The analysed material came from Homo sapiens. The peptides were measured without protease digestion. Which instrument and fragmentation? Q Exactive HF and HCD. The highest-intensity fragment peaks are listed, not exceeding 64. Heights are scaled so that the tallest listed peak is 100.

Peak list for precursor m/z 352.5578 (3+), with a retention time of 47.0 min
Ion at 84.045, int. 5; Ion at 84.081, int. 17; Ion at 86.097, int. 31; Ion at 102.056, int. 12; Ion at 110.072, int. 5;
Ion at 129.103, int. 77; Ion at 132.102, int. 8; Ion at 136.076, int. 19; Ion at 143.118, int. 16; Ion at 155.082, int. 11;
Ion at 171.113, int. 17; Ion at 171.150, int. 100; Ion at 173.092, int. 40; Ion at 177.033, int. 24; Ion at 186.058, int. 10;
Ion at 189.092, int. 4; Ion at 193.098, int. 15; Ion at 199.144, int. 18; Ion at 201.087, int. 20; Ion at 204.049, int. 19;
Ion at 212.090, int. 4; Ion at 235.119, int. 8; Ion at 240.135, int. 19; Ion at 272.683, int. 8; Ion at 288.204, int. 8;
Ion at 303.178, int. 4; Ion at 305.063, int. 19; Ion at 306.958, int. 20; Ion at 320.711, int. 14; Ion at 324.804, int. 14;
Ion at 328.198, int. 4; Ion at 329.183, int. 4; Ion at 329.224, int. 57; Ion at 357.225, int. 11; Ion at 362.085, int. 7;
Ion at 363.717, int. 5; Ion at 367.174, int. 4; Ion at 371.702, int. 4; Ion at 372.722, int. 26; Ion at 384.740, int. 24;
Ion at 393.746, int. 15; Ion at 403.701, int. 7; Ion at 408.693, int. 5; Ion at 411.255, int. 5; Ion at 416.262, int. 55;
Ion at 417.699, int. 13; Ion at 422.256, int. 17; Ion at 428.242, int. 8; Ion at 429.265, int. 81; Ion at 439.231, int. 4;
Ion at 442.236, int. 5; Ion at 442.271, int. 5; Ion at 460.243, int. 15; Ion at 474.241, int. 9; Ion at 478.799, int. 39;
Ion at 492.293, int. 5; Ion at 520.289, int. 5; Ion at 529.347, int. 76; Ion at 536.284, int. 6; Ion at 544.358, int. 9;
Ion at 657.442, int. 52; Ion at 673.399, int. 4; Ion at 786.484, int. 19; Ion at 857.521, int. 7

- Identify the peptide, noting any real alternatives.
  - VVAEKIQRI - 99%

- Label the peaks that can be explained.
  - E-H2O immonium, 84.045
- K-NH3 immonium, 84.081
- L/I immonium, 86.097
- E immonium, 102.056
- y(1), 132.102
- int. VA-CO, 143.118
- int. VA, 171.113
- a(2), 171.150
- int. AE-CO, 173.092
- b(2), 199.144
- int. AE, 201.087
- y(2), 288.204
- int. AEK, 329.183
- y(5) 2+, 329.224
- y(6) 2+, 393.746
- y(3), 416.262
- y(7) 2+, 429.265
- y(8) 2+, 478.799
- y(4), 529.347
- y(5), 657.442
- y(6), 786.484
- y(7), 857.521

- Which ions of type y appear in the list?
  y1, y2, y3, y4, y5, y6, y7 and y8.

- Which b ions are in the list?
  b2.